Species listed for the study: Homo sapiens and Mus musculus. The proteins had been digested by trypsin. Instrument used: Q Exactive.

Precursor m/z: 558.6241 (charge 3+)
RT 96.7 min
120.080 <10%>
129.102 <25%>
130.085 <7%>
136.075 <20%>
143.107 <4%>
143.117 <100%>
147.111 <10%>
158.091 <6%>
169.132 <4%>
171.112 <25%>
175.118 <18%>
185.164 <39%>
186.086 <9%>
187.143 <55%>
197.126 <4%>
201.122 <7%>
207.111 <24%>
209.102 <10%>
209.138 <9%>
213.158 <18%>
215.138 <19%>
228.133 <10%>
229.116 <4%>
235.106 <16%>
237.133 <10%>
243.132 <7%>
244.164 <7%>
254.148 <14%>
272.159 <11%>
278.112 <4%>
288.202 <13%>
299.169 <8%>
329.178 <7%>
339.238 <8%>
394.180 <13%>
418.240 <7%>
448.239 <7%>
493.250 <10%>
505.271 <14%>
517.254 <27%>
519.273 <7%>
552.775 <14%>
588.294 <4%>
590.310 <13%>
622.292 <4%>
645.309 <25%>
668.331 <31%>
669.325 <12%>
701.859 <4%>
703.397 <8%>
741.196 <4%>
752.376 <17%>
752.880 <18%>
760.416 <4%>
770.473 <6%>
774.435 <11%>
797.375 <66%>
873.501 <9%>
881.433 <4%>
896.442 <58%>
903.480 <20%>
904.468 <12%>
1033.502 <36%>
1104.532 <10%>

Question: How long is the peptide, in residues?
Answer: Residues: 16.

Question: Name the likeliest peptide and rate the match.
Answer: GITINAAHVEYSTAAR
How sure: very strong, 99%
Close rivals: none

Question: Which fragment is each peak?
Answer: [(175.118, "y1+"), (418.240, "y4+"), (505.271, "y5+"), (668.331, "y6+"), (797.375, "y7+"), (896.442, "y8+"), (1033.502, "y9+"), (517.254, "y9++"), (1104.532, "y10+"), (552.775, "y10++"), (588.294, "y11++"), (645.309, "y12++"), (701.859, "y13++"), (752.376, "y14++"), (171.112, "b2+"), (272.159, "b3+"), (158.091, "y1-NH3+"), (254.148, "b3-H2O+"), (143.117, "a2+"), (244.164, "a3+"), (186.086, "NA internal"), (187.143, "IT-CO internal"), (197.126, "IT-H2O internal"), (201.122, "VE-CO internal"), (209.102, "AH internal"), (209.138, "HV-CO internal"), (215.138, "IT internal"), (228.133, "IN internal"), (229.116, "VE internal"), (237.133, "HV internal"), (299.169, "INA internal"), (329.178, "TIN internal"), (394.180, "NAAH internal"), (136.075, "immonium Y"), (752.880, "y14++ isotope")]